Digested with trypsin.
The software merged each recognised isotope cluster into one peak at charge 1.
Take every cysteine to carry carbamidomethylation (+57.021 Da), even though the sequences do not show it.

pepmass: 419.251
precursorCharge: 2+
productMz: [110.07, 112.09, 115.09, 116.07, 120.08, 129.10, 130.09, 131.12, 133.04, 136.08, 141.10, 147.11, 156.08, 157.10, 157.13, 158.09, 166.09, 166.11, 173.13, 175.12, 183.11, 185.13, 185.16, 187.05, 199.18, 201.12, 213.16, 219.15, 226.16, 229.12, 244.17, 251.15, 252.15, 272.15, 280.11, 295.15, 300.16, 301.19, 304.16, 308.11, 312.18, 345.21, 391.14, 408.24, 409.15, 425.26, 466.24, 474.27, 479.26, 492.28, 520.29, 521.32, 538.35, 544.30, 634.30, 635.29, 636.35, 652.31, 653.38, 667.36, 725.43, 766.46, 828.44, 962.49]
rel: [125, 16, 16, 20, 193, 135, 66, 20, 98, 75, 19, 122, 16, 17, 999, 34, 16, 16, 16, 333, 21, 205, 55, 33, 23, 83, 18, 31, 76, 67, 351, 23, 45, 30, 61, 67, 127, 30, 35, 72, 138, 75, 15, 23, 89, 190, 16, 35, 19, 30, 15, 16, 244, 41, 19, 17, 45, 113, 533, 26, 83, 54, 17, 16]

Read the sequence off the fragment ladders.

The precursor at m/z 419.251 with charge 2+ has a neutral mass of 836.487 Da.

y ladder, starting at 19.018 for water plus a proton, read from the C-terminus:
y1 175.12: +156.10 = R
y2 312.18: +137.06 = H
y3 425.26: +113.08 = L/I
y4 538.35: +113.09 = L/I
y5 653.38: +115.03 = D
y6 766.46: +113.08 = L/I
Spacing between the final y ion and MH+: 71.03 = A

The b-ion series, read from the N-terminus, with a start of 1.007 (one proton):
b2 185.13: +184.12 = perhaps A + L/I (order unknown)
b3 300.16: +115.03 = D

The peptide assignment is ALDLLHR, for which the calculated mass is 836.487 Da. The steps do not tell L from I, so the letters chosen there are not shown by the ladders.

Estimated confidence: highly likely, 90%
Other candidates: AIDLIHR, less likely, 10%
Peak identities (best match): 157.13 (a2), 653.38 (y5), 175.12 (y1), 538.35 (y4), 185.13 (b2), 425.26 (y3), 312.18 (y2), 300.16 (b3), 110.07 (immonium H), 201.12 (int. LD-CO), 229.12 (int. LD), 295.15 (y2-NH3), 766.46 (y6), 636.35 (y5-NH3), 158.09 (y1-NH3), 251.15 (int. LH), 408.24 (y3-NH3), 479.26 (int. DLLH), 521.32 (y4-NH3), 112.09 (immonium R-NH3)